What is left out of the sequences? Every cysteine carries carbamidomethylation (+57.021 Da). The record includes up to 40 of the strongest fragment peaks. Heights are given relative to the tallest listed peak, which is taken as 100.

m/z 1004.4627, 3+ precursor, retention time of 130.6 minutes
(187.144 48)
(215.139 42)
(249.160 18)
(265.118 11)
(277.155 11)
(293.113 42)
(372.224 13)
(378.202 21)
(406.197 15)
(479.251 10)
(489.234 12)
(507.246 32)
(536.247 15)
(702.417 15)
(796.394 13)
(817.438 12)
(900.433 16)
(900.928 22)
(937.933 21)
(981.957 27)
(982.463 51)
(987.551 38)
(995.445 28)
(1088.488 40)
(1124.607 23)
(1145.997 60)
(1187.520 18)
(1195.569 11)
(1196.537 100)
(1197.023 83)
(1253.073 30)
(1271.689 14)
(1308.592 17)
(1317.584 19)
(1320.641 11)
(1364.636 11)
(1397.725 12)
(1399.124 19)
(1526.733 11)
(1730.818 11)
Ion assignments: y6 = 702.417 | y7 +D = 817.438 | y9 +GL = 987.551 | y10 +H = 1124.607 | y11 +F = 1271.689 | y16^2+ = 937.933 | y17^2+ +D = 995.445 | y19^2+ +GE = 1088.488 | y20^2+ +N(deam) = 1145.997 | y21^2+ +T = 1196.537 | y22^2+ +L = 1253.073 | y23^2+ +E = 1317.584 | y24^2+ +Y = 1399.124 | b2 +TL = 215.139 | b3 +Y = 378.202 | b4 +E = 507.246 | y21-H2O^2+ = 1187.520 | y23-H2O^2+ = 1308.592 | b4-H2O = 489.234 | a2 = 187.144 | a4 = 479.251 | int. LY-CO = 249.160 | int. YE-CO = 265.118 | int. LY = 277.155 | int. YE = 293.113 | int. LYE = 406.197
Match: TLYELTN(deam)GEDTEDEEFHGLDEATLLR
Confidence in the match: 0.99
PTMs: deamidation on N7
Molecular formula: C129H195N31O52
Calculated monoisotopic mass: 3010.3567 Da
Cleavages seen: 13 of 25
Source protein: Vacuolar protein-sorting-associated protein 25 (VPS25, Q9BRG1)
Measured neutral mass: 3010.366 Da
Order not shown by the fragments: T1-L2, G8-E9, T11-E15, G18-L19, E21-R26

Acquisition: The sample was taken from Homo sapiens. Sample conditions: run type: fraction series; material: cell lysate tryptic digest; method: 2D SCX-RP UHPLC-MS/MS, long gradients; fraction: SCX 20 mM salt step. Spectra were acquired by HCD fragmentation.